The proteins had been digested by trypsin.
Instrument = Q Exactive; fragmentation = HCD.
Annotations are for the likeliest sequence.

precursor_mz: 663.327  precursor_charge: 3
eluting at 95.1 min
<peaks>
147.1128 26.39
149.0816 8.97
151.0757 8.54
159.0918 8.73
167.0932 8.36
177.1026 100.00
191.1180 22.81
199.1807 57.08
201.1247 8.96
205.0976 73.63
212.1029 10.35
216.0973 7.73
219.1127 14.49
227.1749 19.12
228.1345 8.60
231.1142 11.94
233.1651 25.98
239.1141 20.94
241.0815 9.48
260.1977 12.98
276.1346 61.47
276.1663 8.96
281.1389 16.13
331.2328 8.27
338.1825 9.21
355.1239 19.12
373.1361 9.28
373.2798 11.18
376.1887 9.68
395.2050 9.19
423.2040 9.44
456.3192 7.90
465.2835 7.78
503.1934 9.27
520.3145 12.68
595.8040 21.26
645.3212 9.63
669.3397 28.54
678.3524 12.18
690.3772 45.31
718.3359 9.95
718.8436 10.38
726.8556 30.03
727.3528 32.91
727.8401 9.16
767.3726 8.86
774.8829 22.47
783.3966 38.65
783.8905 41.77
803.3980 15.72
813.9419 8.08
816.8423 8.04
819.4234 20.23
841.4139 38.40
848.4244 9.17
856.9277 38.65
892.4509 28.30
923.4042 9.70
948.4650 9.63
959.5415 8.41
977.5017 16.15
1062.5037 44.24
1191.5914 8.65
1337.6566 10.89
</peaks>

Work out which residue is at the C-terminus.
K (lysine).

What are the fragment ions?
ion	m/z
y(1)	147.1128
y(2)	260.1977
y(3)	331.2328
y(7)	690.3772
y(8)	819.4234
y(9)	948.4650
y(10)	1062.5037
y(11)²⁺	595.8040
y(12)	1337.6566
y(12)²⁺	669.3397
y(13)²⁺	726.8556
y(14)²⁺	783.3966
y(15)²⁺	856.9277
y(16)²⁺	892.4509
b(2)	205.0976
b(3)	276.1346
b(4)	423.2040
y(13)-NH3²⁺	718.3359
y(14)-NH3²⁺	774.8829
y(15)-NH3²⁺	848.4244
a(2)	177.1026
internal FA-CO	191.1180
internal TN	216.0973
internal FA	219.1127
internal NEE-H2O	355.1239
internal NEE	373.1361
internal FID	376.1887
y(13)-NH3²⁺ 13C	718.8436
y(13)²⁺ 13C	727.3528

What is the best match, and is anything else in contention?
- GFAFIDFKNEEGSTNALK (90%)

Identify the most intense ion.
The identity of the m/z 177.1026 peak is a(2): the first 2 residues (GF), charge 1+, minus CO.

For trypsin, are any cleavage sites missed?
n = 1; after K8.

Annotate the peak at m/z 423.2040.
mz=423.2040; ion=b(4); description=the first 4 residues (GFAF), charge 1+

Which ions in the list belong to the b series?
b2, b3 and b4.